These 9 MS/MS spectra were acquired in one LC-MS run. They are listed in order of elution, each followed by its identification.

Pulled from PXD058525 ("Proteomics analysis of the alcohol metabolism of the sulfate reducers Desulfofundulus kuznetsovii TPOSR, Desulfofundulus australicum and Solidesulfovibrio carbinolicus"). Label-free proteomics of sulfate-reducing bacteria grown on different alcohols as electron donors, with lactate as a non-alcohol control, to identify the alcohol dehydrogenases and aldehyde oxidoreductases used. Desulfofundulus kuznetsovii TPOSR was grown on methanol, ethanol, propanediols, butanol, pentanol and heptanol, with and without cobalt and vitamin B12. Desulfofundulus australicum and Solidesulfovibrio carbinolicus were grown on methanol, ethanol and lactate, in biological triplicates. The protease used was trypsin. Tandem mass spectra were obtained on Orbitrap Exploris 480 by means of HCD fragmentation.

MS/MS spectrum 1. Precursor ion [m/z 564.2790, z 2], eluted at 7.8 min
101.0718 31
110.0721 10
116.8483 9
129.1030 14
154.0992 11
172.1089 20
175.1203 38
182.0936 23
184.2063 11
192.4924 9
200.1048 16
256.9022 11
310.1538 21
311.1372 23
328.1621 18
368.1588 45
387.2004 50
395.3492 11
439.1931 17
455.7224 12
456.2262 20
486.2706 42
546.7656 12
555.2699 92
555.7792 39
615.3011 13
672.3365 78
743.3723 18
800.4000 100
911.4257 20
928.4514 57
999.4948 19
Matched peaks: 175.1203 = y1 +R, 387.2004 = y3 +PD, 486.2706 = y4 +V, 672.3365 = y6 +GE, 743.3723 = y7 +A, 800.4000 = y8 +G, 928.4514 = y9 +Q, 999.4948 = y10 +A, 200.1048 = b2 +QA, 328.1621 = b3 +Q, 456.2262 = b5 +GA, 911.4257 = y9-NH3, 455.7224 = y9-H2O 2+, 182.0936 = b2-H2O, 310.1538 = b3-H2O, 311.1372 = b3-NH3, 368.1588 = b4-NH3, 439.1931 = b5-NH3, 101.0718 = a1, 172.1089 = a2, 555.2699 = precursor-H2O 2+
Top candidate: QAQGAGEVPDR, 0.99

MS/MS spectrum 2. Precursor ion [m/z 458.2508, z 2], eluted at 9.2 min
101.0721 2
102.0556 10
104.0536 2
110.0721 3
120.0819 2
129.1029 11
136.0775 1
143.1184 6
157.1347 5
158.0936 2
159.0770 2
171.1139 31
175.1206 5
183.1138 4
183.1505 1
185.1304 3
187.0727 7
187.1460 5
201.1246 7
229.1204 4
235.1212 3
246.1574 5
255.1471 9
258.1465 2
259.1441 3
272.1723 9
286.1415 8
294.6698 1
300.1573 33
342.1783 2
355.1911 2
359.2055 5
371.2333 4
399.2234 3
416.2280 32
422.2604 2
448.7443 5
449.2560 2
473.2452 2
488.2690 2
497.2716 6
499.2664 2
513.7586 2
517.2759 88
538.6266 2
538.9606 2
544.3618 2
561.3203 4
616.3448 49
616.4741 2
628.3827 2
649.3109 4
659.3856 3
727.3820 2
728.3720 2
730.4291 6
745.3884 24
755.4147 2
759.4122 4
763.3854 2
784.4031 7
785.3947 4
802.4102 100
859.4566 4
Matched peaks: 175.1206 = y1 +R, 272.1723 = y2 +P, 359.2055 = y3 +S, 416.2280 = y4 +G, 517.2759 = y5 +T, 259.1441 = y5 2+, 616.3448 = y6 +V, 745.3884 = y7 +E, 802.4102 = y8 +G, 171.1139 = b2 +IG, 300.1573 = b3 +E, 399.2234 = b4 +V, 158.0936 = y1-NH3, 255.1471 = y2-NH3, 342.1783 = y3-NH3, 499.2664 = y5-H2O, 727.3820 = y7-H2O, 784.4031 = y8-H2O, 143.1184 = a2, 371.2333 = a4, 159.0770 = internal-TG, 183.1138 = internal-VT-H2O, 187.0727 = internal-GE, 201.1246 = internal-VT, 229.1204 = internal-EV, 258.1465 = internal-VTG, 286.1415 = internal-GEV, 102.0556 = immonium E
Top candidate: IGEVTGSPR, 0.99

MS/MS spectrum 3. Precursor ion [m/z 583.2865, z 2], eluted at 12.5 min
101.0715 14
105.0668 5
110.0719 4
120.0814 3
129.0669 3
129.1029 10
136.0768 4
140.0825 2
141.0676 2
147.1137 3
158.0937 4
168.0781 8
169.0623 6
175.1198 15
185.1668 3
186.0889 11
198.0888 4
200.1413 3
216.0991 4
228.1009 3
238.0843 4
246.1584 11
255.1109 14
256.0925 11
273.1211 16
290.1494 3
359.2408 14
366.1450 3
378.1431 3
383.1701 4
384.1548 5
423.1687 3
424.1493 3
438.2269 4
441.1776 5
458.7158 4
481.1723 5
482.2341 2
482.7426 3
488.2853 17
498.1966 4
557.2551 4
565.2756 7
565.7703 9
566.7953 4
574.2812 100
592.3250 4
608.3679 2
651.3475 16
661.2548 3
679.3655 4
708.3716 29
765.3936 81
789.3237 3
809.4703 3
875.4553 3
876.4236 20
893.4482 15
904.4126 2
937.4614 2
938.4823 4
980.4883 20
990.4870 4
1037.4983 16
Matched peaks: 175.1198 = y1 +R, 246.1584 = y2 +A, 359.2408 = y3 +L, 488.2853 = y4 +E, 651.3475 = y5 +Y, 708.3716 = y6 +G, 765.3936 = y7 +G, 893.4482 = y8 +Q, 980.4883 = y9 +S, 1037.4983 = y10 +G, 186.0889 = b2 +QG, 273.1211 = b3 +S, 875.4553 = y8-H2O, 876.4236 = y8-NH3, 438.2269 = y8-H2O 2+, 482.2341 = y9-NH3 2+, 168.0781 = b2-H2O, 169.0623 = b2-NH3, 255.1109 = b3-H2O, 256.0925 = b3-NH3, 383.1701 = b4-H2O, 384.1548 = b4-NH3, 441.1776 = b5-NH3, 498.1966 = b6-NH3, 661.2548 = b7-NH3, 789.3237 = b8-H2O, 101.0715 = a1, 158.0937 = a2, 574.2812 = precursor-H2O 2+, 198.0888 = internal-SQ-H2O, 216.0991 = internal-SQ, 136.0768 = immonium Y
Top candidate: QGSQGGYELAR, 0.99

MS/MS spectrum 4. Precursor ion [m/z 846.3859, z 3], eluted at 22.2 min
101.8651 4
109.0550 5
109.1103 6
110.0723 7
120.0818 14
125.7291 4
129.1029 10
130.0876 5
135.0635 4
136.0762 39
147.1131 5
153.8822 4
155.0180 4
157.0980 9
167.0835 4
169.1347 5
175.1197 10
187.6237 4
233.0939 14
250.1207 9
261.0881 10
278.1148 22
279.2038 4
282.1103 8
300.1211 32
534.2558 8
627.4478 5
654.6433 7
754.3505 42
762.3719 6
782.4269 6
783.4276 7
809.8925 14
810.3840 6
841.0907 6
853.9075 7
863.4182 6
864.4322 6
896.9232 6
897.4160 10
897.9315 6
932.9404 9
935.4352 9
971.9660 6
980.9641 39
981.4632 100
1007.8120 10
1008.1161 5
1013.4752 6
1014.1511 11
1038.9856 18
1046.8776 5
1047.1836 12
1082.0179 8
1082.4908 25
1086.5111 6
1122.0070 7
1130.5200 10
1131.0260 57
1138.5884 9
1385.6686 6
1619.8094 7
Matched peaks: 175.1197 = y1 +R, 534.2558 = y4 +ETE, 762.3719 = y6 +LD, 863.4182 = y7 +T, 1138.5884 = y9 +KF, 809.8925 = y13 2+, 896.9232 = y15 2+ +SS, 980.9641 = y17 2+ +PA, 1130.5200 = y20 2+ +PSD, 278.1148 = b2 +YN, 971.9660 = y17-H2O 2+, 1122.0070 = y20-NH3 2+, 261.0881 = b2-NH3, 250.1207 = a2, 282.1103 = internal-PSD-H2O, 300.1211 = internal-PSD, 110.0723 = immonium H, 120.0818 = immonium F, 136.0762 = immonium Y
Top candidate: YNPSDPASSPHMDKFTLDETER, 0.90

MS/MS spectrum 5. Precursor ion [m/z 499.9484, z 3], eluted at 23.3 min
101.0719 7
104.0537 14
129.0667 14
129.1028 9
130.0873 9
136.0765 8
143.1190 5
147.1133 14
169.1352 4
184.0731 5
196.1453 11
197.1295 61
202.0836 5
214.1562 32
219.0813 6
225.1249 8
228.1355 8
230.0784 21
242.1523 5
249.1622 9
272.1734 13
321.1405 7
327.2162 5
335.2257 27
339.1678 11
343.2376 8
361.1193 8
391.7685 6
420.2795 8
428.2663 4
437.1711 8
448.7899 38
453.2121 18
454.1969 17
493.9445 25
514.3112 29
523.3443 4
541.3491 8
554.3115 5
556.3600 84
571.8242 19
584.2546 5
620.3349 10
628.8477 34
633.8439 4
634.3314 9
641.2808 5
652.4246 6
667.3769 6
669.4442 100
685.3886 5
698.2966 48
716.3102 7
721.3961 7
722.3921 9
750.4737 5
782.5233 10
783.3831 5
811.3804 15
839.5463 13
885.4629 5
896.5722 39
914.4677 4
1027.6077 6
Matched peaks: 147.1133 = y1 +K, 343.2376 = y3 +PV, 556.3600 = y5 +GR, 669.4442 = y6 +L, 335.2257 = y6 2+, 782.5233 = y7 +I, 391.7685 = y7 2+, 839.5463 = y8 +G, 420.2795 = y8 2+, 896.5722 = y9 +G, 448.7899 = y9 2+, 1027.6077 = y10 +M, 514.3112 = y10 2+, 571.8242 = y11 2+ +D, 628.8477 = y12 2+ +N, 685.3886 = y13 2+ +I, 242.1523 = b2 +QI, 716.3102 = b7, 129.1028 = y1-H2O, 130.0873 = y1-NH3, 620.3349 = y12-NH3 2+, 225.1249 = b2-NH3, 339.1678 = b3-NH3, 453.2121 = b4-H2O, 454.1969 = b4-NH3, 584.2546 = b5-H2O, 641.2808 = b6-H2O, 698.2966 = b7-H2O, 811.3804 = b8-H2O, 101.0719 = a1, 214.1562 = a2, 493.9445 = precursor-H2O 3+, 169.1352 = internal-PV-CO, 197.1295 = internal-PV, 202.0836 = internal-ND-CO, 228.1355 = internal-IN, 230.0784 = internal-ND, 327.2162 = internal-LGR, 361.1193 = internal-NDM, 104.0537 = immonium M
Top candidate: QINDMGGILGRPVK, 0.99

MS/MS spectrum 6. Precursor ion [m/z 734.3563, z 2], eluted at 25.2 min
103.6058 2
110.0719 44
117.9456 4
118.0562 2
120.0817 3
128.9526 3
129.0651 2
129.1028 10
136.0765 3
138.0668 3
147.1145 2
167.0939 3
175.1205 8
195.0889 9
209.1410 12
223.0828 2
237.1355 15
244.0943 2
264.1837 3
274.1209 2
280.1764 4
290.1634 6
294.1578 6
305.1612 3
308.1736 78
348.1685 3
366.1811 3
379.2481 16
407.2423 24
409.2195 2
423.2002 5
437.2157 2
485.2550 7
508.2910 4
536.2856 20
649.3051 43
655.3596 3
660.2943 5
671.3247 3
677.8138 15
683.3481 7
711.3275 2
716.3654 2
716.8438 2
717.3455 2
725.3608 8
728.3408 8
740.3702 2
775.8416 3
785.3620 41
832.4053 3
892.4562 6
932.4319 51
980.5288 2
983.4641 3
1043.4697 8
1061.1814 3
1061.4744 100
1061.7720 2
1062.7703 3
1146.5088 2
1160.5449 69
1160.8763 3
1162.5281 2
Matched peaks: 175.1205 = y1 +R, 485.2550 = y3 +YF, 671.3247 = y5 +GE, 728.3408 = y6 +G, 785.3620 = y7 +G, 932.4319 = y8 +F, 1061.4744 = y9 +E, 1160.5449 = y10 +V, 649.3051 = y11 2+ +H, 677.8138 = y12 2+ +G, 308.1736 = b3 +LGH, 407.2423 = b4 +V, 536.2856 = b5 +E, 683.3481 = b6 +F, 740.3702 = b7 +G, 983.4641 = b10 +GGE, 305.1612 = y2-NH3, 1043.4697 = y9-H2O, 290.1634 = b3-H2O, 280.1764 = a3, 379.2481 = a4, 508.2910 = a5, 655.3596 = a6, 167.0939 = internal-GH-CO, 195.0889 = internal-GH, 209.1410 = internal-HV-CO, 237.1355 = internal-HV, 244.0943 = internal-GGE, 294.1578 = internal-GHV, 348.1685 = internal-HVE-H2O, 366.1811 = internal-HVE, 423.2002 = internal-GHVE, 110.0719 = immonium H, 120.0817 = immonium F, 136.0765 = immonium Y
Top candidate: LGHVEFGGGEYFR, 0.99

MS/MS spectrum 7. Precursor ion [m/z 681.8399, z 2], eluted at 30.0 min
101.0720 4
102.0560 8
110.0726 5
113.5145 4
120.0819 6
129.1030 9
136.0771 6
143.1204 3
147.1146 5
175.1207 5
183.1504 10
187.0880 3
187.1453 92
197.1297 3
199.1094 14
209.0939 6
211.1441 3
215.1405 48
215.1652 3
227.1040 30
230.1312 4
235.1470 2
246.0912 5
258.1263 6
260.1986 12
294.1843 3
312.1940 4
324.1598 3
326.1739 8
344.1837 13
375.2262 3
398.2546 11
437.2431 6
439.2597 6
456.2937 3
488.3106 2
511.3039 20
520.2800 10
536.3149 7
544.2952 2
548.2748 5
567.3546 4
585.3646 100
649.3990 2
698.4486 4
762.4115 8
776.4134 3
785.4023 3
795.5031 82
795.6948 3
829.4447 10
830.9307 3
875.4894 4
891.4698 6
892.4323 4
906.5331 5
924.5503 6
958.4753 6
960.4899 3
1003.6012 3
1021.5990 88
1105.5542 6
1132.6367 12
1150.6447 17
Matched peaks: 175.1207 = y1 +R, 456.2937 = y4 +PIA, 829.4447 = y8, 958.4753 = y9 +E, 1105.5542 = y10 +F, 258.1263 = b2 +AW, 230.1312 = a2, 101.0720 = immonium Q, 102.0560 = immonium E, 120.0819 = immonium F
Top candidate: AWFEGGQMPIAR, 0.90

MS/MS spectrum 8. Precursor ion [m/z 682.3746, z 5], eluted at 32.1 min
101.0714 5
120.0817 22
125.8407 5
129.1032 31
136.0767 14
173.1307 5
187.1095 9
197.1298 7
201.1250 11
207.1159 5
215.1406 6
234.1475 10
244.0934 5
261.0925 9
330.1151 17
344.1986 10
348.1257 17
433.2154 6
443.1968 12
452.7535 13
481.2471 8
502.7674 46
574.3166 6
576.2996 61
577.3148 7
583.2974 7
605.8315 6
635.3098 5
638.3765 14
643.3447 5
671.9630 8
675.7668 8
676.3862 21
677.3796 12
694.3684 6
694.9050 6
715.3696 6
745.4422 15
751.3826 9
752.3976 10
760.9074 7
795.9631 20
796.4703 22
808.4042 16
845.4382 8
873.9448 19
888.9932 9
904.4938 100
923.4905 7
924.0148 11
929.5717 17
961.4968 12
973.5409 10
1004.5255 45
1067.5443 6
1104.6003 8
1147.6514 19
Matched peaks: 234.1475 = y2 +SK, 577.3148 = y5 +ETI, 676.3862 = y6 +V, 1147.6514 = y10, 574.3166 = y10 2+, 638.3765 = y11 2+ +K, 694.9050 = y12 2+ +I, 745.4422 = y13 2+ +T, 795.9631 = y14 2+ +T, 888.9932 = y16 2+ +DA, 187.1095 = b2 +VS, 715.3696 = b6, 752.3976 = b13 2+, 873.9448 = b15 2+ +QD, 129.1032 = y1-H2O, 452.7535 = y8-H2O 2+, 1104.6003 = y20-H2O 2+, 101.0714 = immonium Q, 120.0817 = immonium F, 136.0767 = immonium Y, 796.4703 = y14 2+ isotope
Top candidate: VSDWKVEKPLSYAQDATTIKPQFVVETISK, 0.90

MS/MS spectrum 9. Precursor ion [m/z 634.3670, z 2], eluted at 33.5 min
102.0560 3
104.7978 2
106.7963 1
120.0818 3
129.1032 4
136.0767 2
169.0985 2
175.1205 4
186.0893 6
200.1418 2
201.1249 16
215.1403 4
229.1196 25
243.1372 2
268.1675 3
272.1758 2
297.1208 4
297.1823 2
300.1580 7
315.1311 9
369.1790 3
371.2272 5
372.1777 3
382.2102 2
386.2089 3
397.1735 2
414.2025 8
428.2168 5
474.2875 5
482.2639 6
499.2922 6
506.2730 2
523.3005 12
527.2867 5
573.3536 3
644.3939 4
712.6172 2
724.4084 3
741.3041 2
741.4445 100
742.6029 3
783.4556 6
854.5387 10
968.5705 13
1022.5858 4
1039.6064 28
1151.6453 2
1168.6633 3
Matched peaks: 175.1205 = y1 +R, 474.2875 = y3 +LW, 573.3536 = y4 +V, 644.3939 = y5 +A, 741.4445 = y6 +P, 371.2272 = y6 2+, 854.5387 = y7 +L, 968.5705 = y8 +N, 1039.6064 = y9 +A, 1168.6633 = y10 +E, 229.1196 = b2 +VE, 300.1580 = b3 +A, 414.2025 = b4 +N, 527.2867 = b5 +L, 724.4084 = y6-NH3, 1022.5858 = y9-NH3, 1151.6453 = y10-NH3, 397.1735 = b4-NH3, 201.1249 = a2, 386.2089 = a4, 499.2922 = a5, 169.0985 = internal-PA, 186.0893 = internal-AN, 268.1675 = internal-PAV, 297.1208 = internal-EAN-H2O, 315.1311 = internal-EAN, 428.2168 = internal-EANL, 102.0560 = immonium E
Top candidate: VEANLPAVLWR, 0.99